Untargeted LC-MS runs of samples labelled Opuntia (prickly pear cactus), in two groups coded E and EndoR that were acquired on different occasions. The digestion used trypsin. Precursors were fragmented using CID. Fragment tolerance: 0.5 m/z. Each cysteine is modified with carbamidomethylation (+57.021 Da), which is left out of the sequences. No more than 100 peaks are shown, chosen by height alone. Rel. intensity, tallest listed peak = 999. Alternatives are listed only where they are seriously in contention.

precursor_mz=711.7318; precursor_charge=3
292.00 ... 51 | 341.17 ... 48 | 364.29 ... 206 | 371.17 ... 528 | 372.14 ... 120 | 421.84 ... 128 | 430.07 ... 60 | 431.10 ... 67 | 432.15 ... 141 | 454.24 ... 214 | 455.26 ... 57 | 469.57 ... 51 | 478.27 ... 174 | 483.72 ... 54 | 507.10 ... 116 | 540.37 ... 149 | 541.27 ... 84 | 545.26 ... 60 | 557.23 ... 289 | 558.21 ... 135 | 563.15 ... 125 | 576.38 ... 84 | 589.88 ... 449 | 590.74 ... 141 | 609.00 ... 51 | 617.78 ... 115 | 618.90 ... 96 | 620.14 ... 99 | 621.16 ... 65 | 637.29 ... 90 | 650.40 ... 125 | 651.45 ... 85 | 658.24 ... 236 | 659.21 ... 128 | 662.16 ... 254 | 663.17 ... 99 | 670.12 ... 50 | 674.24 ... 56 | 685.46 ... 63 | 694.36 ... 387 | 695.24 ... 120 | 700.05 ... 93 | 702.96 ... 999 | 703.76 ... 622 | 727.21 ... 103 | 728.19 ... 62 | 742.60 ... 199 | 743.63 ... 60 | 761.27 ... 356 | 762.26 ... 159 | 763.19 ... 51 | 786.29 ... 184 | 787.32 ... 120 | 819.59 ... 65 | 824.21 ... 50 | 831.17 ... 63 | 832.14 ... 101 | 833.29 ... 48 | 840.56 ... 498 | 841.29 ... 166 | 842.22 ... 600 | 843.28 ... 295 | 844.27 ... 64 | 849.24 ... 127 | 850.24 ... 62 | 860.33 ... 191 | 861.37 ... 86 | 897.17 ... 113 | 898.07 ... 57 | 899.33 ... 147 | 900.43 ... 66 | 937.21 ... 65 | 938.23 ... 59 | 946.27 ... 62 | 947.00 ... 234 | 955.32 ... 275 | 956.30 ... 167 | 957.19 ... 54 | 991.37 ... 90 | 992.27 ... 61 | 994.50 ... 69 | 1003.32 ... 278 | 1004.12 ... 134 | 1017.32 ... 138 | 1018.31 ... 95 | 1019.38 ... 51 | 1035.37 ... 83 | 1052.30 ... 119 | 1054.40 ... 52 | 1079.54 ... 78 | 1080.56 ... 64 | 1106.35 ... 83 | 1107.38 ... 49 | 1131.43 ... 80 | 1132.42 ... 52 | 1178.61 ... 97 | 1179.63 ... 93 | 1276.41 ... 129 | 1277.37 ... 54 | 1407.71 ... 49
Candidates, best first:
1. LQVLICDLEIVMRTSKSK, probability 90%
Modified residues: only the fixed ones
Theoretical neutral mass: 2132.1697 Da
Share of listed intensity explained: 22%
Bond coverage: 6 of 17
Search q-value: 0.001
Ions assigned:
mz,ion
341.17,b3
432.15,y4-NH3
454.24,b4
455.26,b4 isotope
589.88,y10 2+
727.21,b6
728.19,b6 isotope
824.21,b7-H2O
840.56,y14 2+
842.22,b7
843.28,b7 isotope
897.17,y15 2+
946.27,y16 2+
955.32,b8
956.30,b8 isotope
1178.61,y10